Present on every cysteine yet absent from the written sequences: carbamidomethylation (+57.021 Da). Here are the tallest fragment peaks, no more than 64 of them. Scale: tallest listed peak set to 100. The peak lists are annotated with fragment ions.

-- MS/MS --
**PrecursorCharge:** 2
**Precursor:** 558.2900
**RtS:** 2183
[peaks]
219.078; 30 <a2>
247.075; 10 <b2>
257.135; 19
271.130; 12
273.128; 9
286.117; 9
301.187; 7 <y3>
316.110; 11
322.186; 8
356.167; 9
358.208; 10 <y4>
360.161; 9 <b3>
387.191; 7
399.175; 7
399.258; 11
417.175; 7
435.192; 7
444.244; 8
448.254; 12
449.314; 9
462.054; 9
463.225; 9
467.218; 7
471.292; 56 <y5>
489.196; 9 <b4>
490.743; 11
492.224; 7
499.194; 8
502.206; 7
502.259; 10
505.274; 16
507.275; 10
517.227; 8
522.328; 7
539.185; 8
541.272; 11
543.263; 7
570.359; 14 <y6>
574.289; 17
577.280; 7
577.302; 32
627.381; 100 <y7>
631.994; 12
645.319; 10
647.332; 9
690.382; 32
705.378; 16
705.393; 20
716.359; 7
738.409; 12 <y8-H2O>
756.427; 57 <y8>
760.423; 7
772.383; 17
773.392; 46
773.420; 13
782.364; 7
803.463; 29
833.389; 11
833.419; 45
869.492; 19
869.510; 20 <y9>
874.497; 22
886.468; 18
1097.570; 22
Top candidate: DMIEGVLGPGK (99%)
Modified residues: none | Theoretical neutral mass: 1114.5692 Da | Cleavages seen: 7 of 10 | Protein: Flagellar M-ring protein (fliF, Q04954) | Order not shown by the fragments: D1-M2, P9-K11
Likely interfering peptide: ELALLETTAR, 2+, precursor 558.82. Ions: 448.254 [y4] | 690.382 [y6] | 803.463 [y7] | 874.497 [y8]

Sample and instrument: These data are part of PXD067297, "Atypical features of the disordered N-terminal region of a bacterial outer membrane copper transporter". Organism: Caulobacter vibrioides NA1000. Sample conditions: strain: NA1000; medium: PYE. enzyme=trypsin. Spectra from timsTOF Pro.